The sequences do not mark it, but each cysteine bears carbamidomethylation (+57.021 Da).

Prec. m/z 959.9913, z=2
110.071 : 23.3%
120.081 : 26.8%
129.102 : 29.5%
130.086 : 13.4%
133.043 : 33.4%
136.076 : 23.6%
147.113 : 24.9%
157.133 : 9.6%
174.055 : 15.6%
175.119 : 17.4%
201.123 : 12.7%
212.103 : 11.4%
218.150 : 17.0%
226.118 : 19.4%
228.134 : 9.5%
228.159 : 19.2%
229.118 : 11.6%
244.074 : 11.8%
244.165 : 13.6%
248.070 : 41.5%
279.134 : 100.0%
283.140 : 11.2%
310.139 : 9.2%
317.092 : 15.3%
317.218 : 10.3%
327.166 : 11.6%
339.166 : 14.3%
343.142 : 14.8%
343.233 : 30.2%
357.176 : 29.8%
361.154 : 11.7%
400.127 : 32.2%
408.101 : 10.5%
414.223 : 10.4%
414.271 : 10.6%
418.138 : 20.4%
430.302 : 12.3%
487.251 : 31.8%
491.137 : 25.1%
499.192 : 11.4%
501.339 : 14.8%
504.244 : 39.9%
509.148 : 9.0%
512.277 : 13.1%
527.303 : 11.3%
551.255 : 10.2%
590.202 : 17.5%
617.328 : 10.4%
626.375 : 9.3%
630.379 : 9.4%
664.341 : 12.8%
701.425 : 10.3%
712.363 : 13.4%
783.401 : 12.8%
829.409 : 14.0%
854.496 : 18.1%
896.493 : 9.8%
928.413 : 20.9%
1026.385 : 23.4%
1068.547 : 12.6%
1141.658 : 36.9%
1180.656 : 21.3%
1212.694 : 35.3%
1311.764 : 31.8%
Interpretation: SCCTVVAGGVNLAEALVAK, 0.99
Theoretical neutral mass: 1917.9652 Da
Mass error: +1.5 ppm
Intensity explained: 35%
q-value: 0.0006
Peaks accounted for: 147.113 y1, 218.150 y2, 317.218 y3, 430.302 y4, 501.339 y5, 630.379 y6, 701.425 y7, 1141.658 y12, 1212.694 y13, 1311.764 y14, 248.070 b2, 408.101 b3, 509.148 b4, 129.102 y1-H2O, 130.086 y1-NH3, 201.123 y2-NH3, 491.137 b4-H2O, 590.202 b5-H2O, 228.134 VAG internal, 343.142 CTV-H2O internal, 361.154 CTV internal, 133.043 imm(C(cam))

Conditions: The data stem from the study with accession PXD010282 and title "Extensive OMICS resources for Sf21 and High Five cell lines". The study covers Spodoptera frugiperda and Trichoplusia ni. Conditions of this sample: strain: Sf21; material: cells; extract: tryptic peptides, high pH reversed-phase prefractionated; method: MaxQuant Andromeda peak list, HCD FTMS. The digest was prepared with trypsin. Multiply charged fragments may be listed at their singly charged m/z, since the data were charge-deconvoluted.